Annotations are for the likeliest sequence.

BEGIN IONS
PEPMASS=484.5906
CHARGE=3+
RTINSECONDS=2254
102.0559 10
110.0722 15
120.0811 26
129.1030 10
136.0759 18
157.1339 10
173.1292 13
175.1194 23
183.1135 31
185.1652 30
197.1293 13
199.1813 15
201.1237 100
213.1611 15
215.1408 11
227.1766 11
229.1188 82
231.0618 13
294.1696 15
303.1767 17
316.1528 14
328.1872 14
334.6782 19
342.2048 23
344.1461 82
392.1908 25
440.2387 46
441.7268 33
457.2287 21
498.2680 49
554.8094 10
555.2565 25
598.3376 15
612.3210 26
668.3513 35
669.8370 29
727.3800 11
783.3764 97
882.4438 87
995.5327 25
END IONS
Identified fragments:
a2: 201.12
y6: 783.38
y7: 882.44
b2: 229.12
b3: 344.15
y8++: 498.27
y3: 440.24
y5: 668.35
y7++: 441.73
internal LV-CO: 185.17
y11++: 669.84
y10++: 612.32
y8: 995.53
y6++: 392.19
y1: 175.12
internal DLL: 342.20
b4: 457.23
y5++: 334.68
y2: 303.18
internal LL-CO: 199.18
internal LV: 213.16
imm. H: 110.07
a3: 316.15
internal LVD: 328.19
internal DD: 231.06
internal LL: 227.18
y9++: 554.81
Assignment: LDDLLVDLDHQR (confident)
PTMs: none
Theoretical neutral mass: 1450.7416 Da
Precursor mass error: +5.8 ppm
Bond coverage: 10 of 11
Source protein: Myosin-9 (MYH9, P35579)
Taxon: Homo sapiens
Measured neutral mass: 1450.750 Da
Order taken from the database: L8-D9

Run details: Species: Homo sapiens. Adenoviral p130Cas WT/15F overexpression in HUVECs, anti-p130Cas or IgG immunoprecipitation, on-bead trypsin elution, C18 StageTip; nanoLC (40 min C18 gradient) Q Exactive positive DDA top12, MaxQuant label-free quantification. Conditions of this sample: strain: HUVEC; material: endothelial cell lysate immunoprecipitate; treatment: VEGF; time: 60 min; extract: control IP (mouse IgG); method: nanoLC-MS/MS Q Exactive, label-free DDA. Fragmentation technique: HCD.